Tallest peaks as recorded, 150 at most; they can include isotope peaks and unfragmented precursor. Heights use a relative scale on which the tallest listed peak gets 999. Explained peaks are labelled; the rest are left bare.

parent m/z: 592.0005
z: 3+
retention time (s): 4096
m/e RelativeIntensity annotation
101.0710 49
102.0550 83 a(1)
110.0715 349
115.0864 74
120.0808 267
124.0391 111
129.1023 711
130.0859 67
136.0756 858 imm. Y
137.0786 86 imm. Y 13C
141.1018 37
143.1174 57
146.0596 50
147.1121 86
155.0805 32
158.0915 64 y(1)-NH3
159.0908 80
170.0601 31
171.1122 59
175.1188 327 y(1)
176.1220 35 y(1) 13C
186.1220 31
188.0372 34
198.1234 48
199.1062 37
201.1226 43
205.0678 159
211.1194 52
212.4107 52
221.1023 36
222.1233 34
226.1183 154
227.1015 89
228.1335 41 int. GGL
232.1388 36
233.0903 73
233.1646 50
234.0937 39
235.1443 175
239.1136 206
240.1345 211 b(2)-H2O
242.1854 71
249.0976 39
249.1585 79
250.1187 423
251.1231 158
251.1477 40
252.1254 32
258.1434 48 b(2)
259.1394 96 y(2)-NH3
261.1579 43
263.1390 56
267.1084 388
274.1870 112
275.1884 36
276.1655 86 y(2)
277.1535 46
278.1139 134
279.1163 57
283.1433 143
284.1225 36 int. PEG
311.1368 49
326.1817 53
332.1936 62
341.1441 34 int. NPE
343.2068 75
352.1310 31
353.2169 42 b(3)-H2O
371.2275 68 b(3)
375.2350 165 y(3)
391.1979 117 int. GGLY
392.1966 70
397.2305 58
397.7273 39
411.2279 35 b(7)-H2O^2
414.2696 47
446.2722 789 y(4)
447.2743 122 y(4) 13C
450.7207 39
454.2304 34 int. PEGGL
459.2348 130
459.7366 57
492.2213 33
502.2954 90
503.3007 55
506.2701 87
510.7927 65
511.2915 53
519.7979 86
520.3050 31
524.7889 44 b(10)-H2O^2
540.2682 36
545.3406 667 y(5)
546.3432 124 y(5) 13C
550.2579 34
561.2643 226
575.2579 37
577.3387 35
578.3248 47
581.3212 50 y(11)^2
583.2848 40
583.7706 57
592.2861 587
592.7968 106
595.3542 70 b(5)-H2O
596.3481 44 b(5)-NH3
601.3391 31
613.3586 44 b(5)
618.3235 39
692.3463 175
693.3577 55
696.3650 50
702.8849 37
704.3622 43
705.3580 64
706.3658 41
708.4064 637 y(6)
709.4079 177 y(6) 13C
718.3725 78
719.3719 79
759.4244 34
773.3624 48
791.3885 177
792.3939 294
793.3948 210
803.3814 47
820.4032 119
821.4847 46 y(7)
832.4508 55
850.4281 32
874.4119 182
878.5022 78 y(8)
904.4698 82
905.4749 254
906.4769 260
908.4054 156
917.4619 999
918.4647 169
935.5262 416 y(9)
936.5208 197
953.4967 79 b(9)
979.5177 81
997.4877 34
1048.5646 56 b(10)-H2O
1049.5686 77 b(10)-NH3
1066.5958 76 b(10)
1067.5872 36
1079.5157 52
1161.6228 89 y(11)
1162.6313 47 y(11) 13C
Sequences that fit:
1. EKIKNPEGGLYVAVTR, probability 0.99
Modifications: none
Elemental formula: C79H132N22O24
Theoretical neutral mass: 1772.9785 Da
Precursor error: +0.7 ppm
Share of listed intensity explained: 34%
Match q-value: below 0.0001
Source protein: NADPH oxidase 2 (Cybb, Q61093)
Order not fixed by the main ion series: E1-K2, K4-N5, P6-E7

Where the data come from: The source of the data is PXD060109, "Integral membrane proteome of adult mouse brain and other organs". The sample material stems from Mus musculus. The sample: genotype: wild type; material: spleen; extract: integral membrane fraction (carbonate-extracted); time: adult. The proteins were cleaved with trypsin.